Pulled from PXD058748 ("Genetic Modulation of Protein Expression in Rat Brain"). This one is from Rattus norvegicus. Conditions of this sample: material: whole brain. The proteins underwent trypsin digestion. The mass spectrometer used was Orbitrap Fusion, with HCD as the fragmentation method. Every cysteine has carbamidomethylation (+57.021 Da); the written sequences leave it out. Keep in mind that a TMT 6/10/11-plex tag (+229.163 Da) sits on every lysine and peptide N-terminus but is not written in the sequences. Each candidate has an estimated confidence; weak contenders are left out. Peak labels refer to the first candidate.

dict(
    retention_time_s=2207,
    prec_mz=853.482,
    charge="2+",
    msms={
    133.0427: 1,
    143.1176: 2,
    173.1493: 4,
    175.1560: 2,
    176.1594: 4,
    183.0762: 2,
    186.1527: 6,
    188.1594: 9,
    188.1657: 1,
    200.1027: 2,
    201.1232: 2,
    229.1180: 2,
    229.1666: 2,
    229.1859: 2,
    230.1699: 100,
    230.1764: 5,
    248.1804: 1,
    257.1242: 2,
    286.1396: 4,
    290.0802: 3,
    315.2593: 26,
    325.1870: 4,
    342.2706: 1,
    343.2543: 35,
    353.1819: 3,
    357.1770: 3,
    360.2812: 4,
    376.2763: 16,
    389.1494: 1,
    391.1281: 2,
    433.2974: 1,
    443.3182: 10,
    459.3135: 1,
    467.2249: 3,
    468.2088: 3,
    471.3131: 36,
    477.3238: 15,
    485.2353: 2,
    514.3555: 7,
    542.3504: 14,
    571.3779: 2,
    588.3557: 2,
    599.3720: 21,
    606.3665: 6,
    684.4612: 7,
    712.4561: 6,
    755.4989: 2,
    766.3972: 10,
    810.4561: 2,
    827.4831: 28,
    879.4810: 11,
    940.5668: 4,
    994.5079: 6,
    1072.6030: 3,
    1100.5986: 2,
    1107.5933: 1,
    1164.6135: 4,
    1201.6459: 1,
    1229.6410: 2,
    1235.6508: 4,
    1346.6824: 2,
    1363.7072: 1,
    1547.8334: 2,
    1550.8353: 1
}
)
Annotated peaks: 133.04 imm C(cam), 200.10 QA internal, 201.12 ID-CO internal, 229.12 ID internal, 230.17 intact tag, 257.12 QAG internal, 286.14 GID internal, 290.08 CE internal, 315.26 a1, 343.25 b1, 357.18 AGID internal, 376.28 y1, 389.15 DLC internal, 391.13 CET internal, 443.32 a2, 459.31 y2-H2O, 471.31 b2, 477.32 y2, 514.36 a3, 542.35 b3, 571.38 a4, 588.36 y3-H2O, 599.37 b4, 606.37 y3, 684.46 a5, 712.46 b5, 766.40 y4, 810.46 b6-NH3, 827.48 b6, 879.48 y5, 940.57 b7, 994.51 y6, 1072.60 a8, 1100.60 b8, 1107.59 y7, 1164.61 y8, 1201.65 a9, 1229.64 b9, 1235.65 y9, 1346.68 y10-NH3, 1363.71 y10
Suggested sequence: LQAGIDLCETK
Estimated confidence: 99%
Molecular formula: C68[13C]8H130N16[15N]2O23S | Theoretical neutral mass: 1704.9486 Da | Matched intensity: 86% | From protein: Isoaspartyl peptidase/L-asparaginase (Asrgl1, Q8VI04) | Location: 316-326 | Measured neutral mass: 1704.949 Da | Order not fixed by the main ion series: none